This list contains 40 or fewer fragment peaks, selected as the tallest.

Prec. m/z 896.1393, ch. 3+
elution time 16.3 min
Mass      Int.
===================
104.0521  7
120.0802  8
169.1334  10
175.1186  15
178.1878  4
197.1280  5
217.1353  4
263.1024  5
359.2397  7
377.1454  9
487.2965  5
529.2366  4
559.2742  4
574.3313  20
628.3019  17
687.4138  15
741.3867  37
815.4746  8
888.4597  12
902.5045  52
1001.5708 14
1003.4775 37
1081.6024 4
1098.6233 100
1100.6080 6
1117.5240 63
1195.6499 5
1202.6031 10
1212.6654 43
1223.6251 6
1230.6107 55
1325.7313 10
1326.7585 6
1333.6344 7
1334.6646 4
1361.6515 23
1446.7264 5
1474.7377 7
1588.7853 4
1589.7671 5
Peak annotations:
y1: 175.12
y3: 359.24
y4: 487.30
y5: 574.33
y6: 687.41
y7: 815.47
y8: 902.50
y9: 1001.57
y10: 1098.62
y11: 1212.67
b4: 529.24
b5: 628.30
b6: 741.39
b7: 888.46
b8: 1003.48
b9: 1117.52
b9++: 559.27
b10: 1230.61
b11: 1361.65
b12: 1474.74
b13: 1588.79
y10-NH3: 1081.60
y11-NH3: 1195.65
internal PV-CO: 169.13
internal PV: 197.13
internal FD: 263.10
internal FDN: 377.15
immonium M: 104.05
immonium F: 120.08
Top candidate: NREEVIFDNLMLNPVSQLSQAIR
P(correct): 0.99
Modifications: none
Elemental formula: C116H192N34O37S
Error: +1.9 ppm
Measured neutral mass: 2685.396 Da
Order not shown by the fragments: N1-E4, A21-I22

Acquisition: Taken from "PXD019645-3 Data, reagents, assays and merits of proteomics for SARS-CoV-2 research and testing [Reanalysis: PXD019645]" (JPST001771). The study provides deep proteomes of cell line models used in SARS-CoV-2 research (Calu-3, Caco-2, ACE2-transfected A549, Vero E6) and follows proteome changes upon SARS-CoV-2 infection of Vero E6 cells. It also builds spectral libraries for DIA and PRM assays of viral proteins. Conditions of this sample: material: cells. The digestion used trypsin. Tandem mass spectra were obtained on Orbitrap Fusion Lumos.